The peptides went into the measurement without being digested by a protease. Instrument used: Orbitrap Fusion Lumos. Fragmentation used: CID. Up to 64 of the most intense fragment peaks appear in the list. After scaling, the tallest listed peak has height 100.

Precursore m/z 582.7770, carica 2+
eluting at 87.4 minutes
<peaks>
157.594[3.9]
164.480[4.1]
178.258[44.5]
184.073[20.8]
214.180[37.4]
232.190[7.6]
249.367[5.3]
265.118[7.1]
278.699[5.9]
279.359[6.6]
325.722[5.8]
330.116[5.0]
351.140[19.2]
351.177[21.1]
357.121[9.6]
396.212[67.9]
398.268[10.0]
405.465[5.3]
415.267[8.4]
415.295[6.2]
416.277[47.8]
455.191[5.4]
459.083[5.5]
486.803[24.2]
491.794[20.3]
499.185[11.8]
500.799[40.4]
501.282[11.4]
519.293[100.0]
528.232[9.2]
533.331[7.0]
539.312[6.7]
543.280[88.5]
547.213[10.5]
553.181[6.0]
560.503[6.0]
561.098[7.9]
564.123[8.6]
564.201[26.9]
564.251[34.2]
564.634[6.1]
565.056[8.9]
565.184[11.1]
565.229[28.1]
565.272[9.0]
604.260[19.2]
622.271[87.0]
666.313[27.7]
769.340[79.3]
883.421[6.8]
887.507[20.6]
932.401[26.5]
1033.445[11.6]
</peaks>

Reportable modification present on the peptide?
None.

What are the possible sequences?
1) TYDEIFYTL, probability 99%

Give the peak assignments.
b2 (265.118), y3 (396.212), y4 (543.280), b5-H2O (604.260), b5 (622.271), b6 (769.340), b7 (932.401), b8 (1033.445)

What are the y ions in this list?
y3 and y4.

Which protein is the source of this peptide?
EH domain-containing protein 1 (EHD1, Q9H4M9), residues 447 to 455.

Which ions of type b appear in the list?
b2, b5, b6, b7 and b8.

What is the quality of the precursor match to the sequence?
Computed m/z 582.7766, giving +0.7 ppm error.